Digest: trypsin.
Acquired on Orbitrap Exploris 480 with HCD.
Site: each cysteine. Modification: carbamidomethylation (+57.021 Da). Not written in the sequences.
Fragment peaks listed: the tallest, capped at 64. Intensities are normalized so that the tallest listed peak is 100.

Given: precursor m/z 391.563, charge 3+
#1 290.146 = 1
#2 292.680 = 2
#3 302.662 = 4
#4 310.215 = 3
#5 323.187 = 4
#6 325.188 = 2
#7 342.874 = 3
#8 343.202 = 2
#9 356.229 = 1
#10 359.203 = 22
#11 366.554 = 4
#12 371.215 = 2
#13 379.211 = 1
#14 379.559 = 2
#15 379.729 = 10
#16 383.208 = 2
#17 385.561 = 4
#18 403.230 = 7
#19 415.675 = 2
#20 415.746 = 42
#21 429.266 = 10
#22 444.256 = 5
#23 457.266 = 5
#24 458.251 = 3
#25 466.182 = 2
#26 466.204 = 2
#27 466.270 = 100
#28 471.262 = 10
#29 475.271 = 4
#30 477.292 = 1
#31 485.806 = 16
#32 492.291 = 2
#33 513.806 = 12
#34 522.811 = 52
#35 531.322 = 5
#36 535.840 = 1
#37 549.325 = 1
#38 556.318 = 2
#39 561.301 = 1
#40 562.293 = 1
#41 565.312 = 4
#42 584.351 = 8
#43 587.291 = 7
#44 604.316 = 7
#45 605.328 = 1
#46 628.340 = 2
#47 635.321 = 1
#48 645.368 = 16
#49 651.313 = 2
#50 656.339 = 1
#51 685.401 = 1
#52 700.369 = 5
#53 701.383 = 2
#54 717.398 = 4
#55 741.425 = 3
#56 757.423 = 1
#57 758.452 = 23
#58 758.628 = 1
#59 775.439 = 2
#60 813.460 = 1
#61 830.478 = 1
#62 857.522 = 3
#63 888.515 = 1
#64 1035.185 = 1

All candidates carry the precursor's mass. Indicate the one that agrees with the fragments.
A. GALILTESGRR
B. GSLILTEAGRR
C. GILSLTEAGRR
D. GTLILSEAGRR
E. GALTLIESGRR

Pick E, GALTLIESGRR.

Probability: 0.99
What each peak is: 466.270 y8^2+, 522.811 y9^2+, 415.746 y7^2+, 359.203 y6^2+, 513.806 y9-H2O^2+, 604.316 y5, 587.291 y5-NH3, 700.369 y6-NH3, 457.266 y4-H2O, 717.398 y6, 302.662 y5^2+, 475.271 y4, 385.561 precursor-H2O^3+, 458.251 y4-NH3, 343.202 b4, 371.215 y3-NH3, 325.188 b4-H2O, 830.478 y7, 549.325 y10-H2O^2+, 813.460 y7-NH3